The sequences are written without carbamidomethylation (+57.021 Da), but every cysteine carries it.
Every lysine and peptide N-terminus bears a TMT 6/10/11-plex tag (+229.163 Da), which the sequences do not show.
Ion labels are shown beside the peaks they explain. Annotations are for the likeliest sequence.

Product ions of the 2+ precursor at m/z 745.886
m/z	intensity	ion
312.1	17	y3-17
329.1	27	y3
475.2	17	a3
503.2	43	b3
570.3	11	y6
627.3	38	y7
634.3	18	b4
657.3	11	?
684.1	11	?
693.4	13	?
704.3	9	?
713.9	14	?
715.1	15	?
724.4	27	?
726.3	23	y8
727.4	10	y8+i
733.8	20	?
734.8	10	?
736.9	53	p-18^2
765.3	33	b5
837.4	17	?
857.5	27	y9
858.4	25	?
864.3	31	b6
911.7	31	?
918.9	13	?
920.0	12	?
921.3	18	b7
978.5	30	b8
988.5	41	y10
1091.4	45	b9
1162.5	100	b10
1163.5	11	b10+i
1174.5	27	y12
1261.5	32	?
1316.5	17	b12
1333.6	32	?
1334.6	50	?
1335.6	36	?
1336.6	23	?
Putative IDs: {"SGEMMVGGLAPGR": "99%"}
Modified residues: only the fixed ones | Chemical formula: C59[13C]4H108N17[15N]O19S2 | Matched intensity: 61% | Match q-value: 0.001 | From protein: Glial fibrillary acidic protein (GFAP, P14136) | Protein positions: 17-29 | Organism: Homo sapiens | Specificity: one end was not made by the enzyme | Order taken from the database: G2-E3, P11-G12

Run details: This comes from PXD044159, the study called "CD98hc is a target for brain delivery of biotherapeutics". Species: Homo sapiens. Proteins were digested with trypsin. Instrument: Orbitrap Fusion (fragmentation by CID). Fragments were measured at unit resolution, so match them within 0.5 m/z.